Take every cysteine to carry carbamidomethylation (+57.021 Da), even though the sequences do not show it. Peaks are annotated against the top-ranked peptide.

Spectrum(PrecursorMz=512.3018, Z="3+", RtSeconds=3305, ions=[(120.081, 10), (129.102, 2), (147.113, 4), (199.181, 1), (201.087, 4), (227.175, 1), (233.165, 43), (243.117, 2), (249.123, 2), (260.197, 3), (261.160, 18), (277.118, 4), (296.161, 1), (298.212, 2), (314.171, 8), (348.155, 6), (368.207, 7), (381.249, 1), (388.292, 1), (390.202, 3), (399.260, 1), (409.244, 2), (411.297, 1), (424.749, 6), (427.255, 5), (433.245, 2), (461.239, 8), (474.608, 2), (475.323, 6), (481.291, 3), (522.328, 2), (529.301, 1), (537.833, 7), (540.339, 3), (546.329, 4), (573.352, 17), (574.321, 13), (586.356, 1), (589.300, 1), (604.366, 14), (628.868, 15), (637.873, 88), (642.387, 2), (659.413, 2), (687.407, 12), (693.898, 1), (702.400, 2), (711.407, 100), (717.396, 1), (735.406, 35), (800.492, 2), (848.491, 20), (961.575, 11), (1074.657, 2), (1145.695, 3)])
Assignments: {"y12++": 711.407, "y11++": 637.873, "a2+": 233.165, "y6+": 735.406, "y7+": 848.491, "b2+": 261.160, "y10++": 573.352, "y11-H2O++": 628.868, "y5+": 604.366, "b5+": 574.321, "b6+": 687.407, "y8+": 961.575, "imm. F": 120.081, "int. EAL": 314.171, "b4+": 461.239, "y6++": 368.207, "y9++": 537.833, "y4+": 475.323, "y7++": 424.749, "int. FEA": 348.155, "int. EALL": 427.255, "int. FE": 277.118, "int. EA": 201.087, "a5+": 546.329, "y1+": 147.113, "y8++": 481.291, "b3+": 390.202, "y2+": 260.197, "y10+": 1145.695, "y9+": 1074.657, "a6+": 659.413, "y12-H2O++": 702.400, "y1-H2O+": 129.102, "y12+++": 474.608, "b7+": 800.492, "int. ALL": 298.212, "int. FE-CO": 249.123, "a4+": 433.245, "int. LL": 227.175, "y5-H2O+": 586.356, "y6-H2O+": 717.396, "int. EAL-H2O": 296.161, "y3+": 388.292, "int. ALLI": 411.297, "int. LL-CO": 199.181}
First choice: IFEALLIMESKLK
Confidence in the match: 0.99
Close rivals: none close
Modifications: none
Formula: C72H123N15O19S
Error: -0.3 ppm
Intensity explained: 97%
Bond coverage: 12 of 12
Neutral mass: 1533.884 Da
Order taken from the database: none

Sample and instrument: Sample details: run type: standard. Which fragmentation method? HCD. Source: synthetic peptides.